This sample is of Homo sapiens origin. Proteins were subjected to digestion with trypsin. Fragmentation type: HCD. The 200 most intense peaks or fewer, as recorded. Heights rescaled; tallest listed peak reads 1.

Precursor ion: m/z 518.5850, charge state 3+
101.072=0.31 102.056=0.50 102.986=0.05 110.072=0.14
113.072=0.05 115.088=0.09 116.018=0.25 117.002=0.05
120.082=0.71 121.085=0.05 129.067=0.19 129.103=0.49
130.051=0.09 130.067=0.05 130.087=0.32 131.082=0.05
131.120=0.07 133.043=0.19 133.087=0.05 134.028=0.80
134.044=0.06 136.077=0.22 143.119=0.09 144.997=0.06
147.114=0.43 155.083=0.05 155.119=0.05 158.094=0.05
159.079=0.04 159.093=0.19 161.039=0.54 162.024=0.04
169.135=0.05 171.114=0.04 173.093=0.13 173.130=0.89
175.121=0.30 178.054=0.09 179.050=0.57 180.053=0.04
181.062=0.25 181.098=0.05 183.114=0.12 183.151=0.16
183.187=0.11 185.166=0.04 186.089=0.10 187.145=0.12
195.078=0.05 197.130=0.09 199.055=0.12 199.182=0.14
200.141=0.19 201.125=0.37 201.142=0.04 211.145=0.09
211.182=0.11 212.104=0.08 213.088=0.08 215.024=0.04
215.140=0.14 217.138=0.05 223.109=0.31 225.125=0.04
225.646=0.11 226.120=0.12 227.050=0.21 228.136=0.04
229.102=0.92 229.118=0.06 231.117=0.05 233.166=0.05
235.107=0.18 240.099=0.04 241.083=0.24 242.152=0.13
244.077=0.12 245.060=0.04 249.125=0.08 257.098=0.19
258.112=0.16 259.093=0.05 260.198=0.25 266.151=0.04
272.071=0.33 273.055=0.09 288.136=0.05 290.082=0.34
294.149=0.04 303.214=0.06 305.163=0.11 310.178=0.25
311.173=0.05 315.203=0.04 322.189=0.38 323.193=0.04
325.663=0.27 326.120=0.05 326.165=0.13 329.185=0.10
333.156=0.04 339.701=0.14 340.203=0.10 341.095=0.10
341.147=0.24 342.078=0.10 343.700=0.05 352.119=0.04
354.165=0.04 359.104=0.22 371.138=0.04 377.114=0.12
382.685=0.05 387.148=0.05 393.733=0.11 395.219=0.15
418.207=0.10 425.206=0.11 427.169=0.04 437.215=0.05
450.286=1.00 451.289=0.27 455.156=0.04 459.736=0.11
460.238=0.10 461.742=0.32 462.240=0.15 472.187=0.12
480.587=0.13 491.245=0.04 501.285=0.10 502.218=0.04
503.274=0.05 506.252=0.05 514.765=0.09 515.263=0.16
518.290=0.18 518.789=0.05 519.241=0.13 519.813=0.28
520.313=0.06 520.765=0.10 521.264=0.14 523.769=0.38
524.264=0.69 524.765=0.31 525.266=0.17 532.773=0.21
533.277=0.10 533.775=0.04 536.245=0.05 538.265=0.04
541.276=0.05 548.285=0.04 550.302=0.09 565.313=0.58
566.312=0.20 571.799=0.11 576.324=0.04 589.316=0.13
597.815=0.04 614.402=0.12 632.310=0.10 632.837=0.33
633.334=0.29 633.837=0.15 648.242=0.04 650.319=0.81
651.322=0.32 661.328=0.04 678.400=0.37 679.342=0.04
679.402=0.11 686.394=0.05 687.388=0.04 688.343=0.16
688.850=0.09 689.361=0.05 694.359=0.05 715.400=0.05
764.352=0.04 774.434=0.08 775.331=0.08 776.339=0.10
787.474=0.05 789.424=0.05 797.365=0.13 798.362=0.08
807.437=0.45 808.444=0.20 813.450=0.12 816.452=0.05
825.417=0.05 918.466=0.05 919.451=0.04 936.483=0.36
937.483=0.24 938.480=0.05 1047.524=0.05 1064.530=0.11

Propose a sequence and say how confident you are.
C(cam)Q(deam)SLQEELDFRK
Probability correct: 0.99

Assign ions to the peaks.
147.11 y1 +K
303.21 y2 +R
450.29 y3 +F
225.65 y3^2+
565.31 y4 +D
678.40 y5 +L
339.70 y5^2+
807.44 y6 +E
936.48 y7 +E
1064.53 y8 +Q
532.77 y8^2+
589.32 y9^2+ +L
632.84 y10^2+ +S
290.08 b2 +C(cam)Q(deam)
377.11 b3 +S
129.10 y1-H2O
130.09 y1-NH3
548.29 y4-NH3
789.42 y6-H2O
395.22 y6-H2O^2+
918.47 y7-H2O
919.45 y7-NH3
459.74 y7-H2O^2+
1047.52 y8-NH3
523.77 y8-H2O^2+
524.26 y8-NH3^2+
688.34 y11-H2O^2+
272.07 b2-H2O
273.06 b2-NH3
359.10 b3-H2O
472.19 b4-H2O
133.04 a1
311.17 internal-SLQ-H2O
329.19 internal-SLQ
101.07 immonium Q
102.06 immonium E
120.08 immonium F
121.09 immonium F M+1
340.20 y5^2+ M+1
451.29 y3 M+1
460.24 y7-H2O^2+ M+1
524.77 y8-NH3^2+ M+1
525.27 y8-NH3^2+ M+2
533.28 y8^2+ M+1
533.78 y8^2+ M+2
566.31 y4 M+1
633.33 y10^2+ M+1
633.84 y10^2+ M+2
679.40 y5 M+1
688.85 y11-H2O^2+ M+1
808.44 y6 M+1
937.48 y7 M+1
938.48 y7 M+2

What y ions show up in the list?
y1, y2, y3, y4, y5, y6, y7, y8, y9 and y10.